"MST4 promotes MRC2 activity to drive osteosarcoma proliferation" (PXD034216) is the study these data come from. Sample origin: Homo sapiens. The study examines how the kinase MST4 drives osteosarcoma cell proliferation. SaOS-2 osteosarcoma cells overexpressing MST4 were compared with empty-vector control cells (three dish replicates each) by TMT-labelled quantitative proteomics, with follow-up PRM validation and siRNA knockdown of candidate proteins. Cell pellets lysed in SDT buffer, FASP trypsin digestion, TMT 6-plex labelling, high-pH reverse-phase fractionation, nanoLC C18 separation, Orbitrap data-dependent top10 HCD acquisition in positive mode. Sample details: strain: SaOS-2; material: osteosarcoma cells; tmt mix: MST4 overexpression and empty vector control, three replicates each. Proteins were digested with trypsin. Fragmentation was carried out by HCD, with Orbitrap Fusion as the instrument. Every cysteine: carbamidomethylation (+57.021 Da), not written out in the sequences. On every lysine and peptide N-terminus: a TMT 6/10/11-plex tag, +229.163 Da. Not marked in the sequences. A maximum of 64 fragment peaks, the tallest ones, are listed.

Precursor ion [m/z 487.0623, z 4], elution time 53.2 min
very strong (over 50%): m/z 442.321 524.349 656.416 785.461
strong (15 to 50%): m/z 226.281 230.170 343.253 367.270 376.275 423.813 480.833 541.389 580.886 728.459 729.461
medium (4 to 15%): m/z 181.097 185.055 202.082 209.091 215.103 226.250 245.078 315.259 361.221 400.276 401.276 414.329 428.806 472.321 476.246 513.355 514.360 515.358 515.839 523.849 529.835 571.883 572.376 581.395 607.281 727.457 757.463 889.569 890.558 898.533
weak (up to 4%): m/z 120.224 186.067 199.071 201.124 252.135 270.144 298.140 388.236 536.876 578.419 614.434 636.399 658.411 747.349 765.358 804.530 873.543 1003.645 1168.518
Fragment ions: 376.275 (y1+ +K); 367.270 (y2++ +K); 423.813 (y3++ +L); 480.833 (y4++ +N); 524.349 (y5++ +S); 580.886 (y6++ +L); 343.253 (b1+ +I); 442.321 (b2+ +V); 541.389 (b3+ +V); 656.416 (b4+ +D); 785.461 (b5+ +E); 472.321 (y4-NH3++); 515.839 (y5-NH3++); 571.883 (y6-H2O++); 572.376 (y6-NH3++); 315.259 (a1+); 414.329 (a2+); 757.463 (a5+); 201.124 (internal-LS); 202.082 (internal-SN); 215.103 (internal-VD); 245.078 (internal-DE); 230.170 (whole tag)
Best match: IVVDELSNLKK (99%)
PTMs: only the fixed ones
Elemental formula: C80[13C]12H160N17[15N]3O24
Monoisotopic mass: 1944.2228 Da
Precursor mass error: -1.4 ppm
Share of listed intensity explained: 68%
Backbone bonds with an ion: 10 of 10
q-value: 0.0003
Order taken from the database: none